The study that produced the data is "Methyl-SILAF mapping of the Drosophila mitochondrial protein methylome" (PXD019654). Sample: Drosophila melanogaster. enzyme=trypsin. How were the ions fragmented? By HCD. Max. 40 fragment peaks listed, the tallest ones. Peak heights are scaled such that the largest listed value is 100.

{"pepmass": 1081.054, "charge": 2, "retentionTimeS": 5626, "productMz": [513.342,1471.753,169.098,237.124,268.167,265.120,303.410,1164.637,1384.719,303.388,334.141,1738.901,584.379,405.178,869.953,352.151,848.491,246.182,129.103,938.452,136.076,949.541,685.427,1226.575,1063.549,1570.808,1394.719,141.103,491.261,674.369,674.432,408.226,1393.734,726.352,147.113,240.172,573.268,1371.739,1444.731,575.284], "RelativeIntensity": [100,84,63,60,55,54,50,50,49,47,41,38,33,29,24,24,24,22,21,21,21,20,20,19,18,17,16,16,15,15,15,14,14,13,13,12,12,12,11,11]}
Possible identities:
- TYSAPAVSGYSQTYTAPAVVK - 0.99
PTMs: none | Formula: C98H149N23O32 | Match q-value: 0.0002 | Source protein: RE22786p (Dmel\CG32603, Q8IR57) | Organism: Drosophila melanogaster | Observed mass: 2160.093 Da | Stretches of unproven order: T1-Y2, P5-A6, G9-Y10, S11-Q12, P17-V19
Assigned peaks: 129.103 is y1-H2O, 136.076 is immonium Y, 141.103 is internal AP-CO, 147.113 is y1, 169.098 is internal AP, 237.124 is a2, 246.182 is y2, 265.120 is b2, 268.167 is internal PAV, 334.141 is b3-H2O, 352.151 is b3, 405.178 is b4-H2O, 513.342 is y5, 573.268 is b6-H2O, 575.284 is internal PAVSGY, 584.379 is y6, 685.427 is y7, 848.491 is y8, 869.953 is y17^2, 949.541 is y9, 1164.637 is y11, 1384.719 is y13, 1471.753 is y14, 1570.808 is y15, 1738.901 is y17